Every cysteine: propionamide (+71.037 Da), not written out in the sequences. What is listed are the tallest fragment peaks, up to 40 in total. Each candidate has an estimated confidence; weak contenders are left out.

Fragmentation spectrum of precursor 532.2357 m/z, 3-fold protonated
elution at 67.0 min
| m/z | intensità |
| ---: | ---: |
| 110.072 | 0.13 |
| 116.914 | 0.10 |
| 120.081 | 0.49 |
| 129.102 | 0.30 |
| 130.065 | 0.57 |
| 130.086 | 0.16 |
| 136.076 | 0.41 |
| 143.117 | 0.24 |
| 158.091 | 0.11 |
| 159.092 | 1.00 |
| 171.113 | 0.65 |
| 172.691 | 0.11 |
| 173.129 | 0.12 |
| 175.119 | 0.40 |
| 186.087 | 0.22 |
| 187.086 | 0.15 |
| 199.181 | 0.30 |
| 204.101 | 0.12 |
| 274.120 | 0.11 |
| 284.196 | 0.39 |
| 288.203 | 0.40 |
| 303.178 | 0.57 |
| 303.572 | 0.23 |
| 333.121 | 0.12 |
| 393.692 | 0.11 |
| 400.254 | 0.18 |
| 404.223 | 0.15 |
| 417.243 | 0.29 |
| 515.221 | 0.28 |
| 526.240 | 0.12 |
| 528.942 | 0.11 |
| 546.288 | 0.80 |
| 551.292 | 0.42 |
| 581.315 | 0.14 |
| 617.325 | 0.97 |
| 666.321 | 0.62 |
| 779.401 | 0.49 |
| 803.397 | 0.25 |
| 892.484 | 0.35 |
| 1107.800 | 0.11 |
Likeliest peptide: GQM(+15.99)WASDWAEELR 0.99
Molecular formula: C69H99N19O23S
Mass error: -1.8 ppm
Matched intensity: 37%
Bonds covered: 8 of 12
From protein: 2-hydroxyacyl-CoA lyase 2 (ILVBL, A6QQT9)
Taxon: Bos taurus
Order not fixed by the main ion series: G1-Q2, W4-D7
Assigned peaks: imm W = 159.092 | y5 = 617.325 | y4 = 546.288 | y1 = 175.119 | y2 = 288.203 | y3 = 417.243 | y6 = 803.397 | b2 = 186.087 | b5-CH4SO = 526.240 | b3 = 333.121 | y6-NH3++ = 393.692 | a2 = 158.091
Likely also present: VALLDFGATR (2+), giving b2 = 171.113 | b3 = 284.196 | y4 = 404.223 | y5 = 551.292 | y6 = 666.321 | y7 = 779.401 | y8 = 892.484

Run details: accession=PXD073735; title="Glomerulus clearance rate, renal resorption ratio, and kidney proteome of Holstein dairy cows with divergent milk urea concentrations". Organism(s): Bos taurus. Experimental condition: strain: German Holstein; material: kidney cortex and medulla; medium: total mixed ration, 15% crude protein. Proteolytic enzyme: trypsin. The mass spectrometer used for acquisition was Q Exactive HF.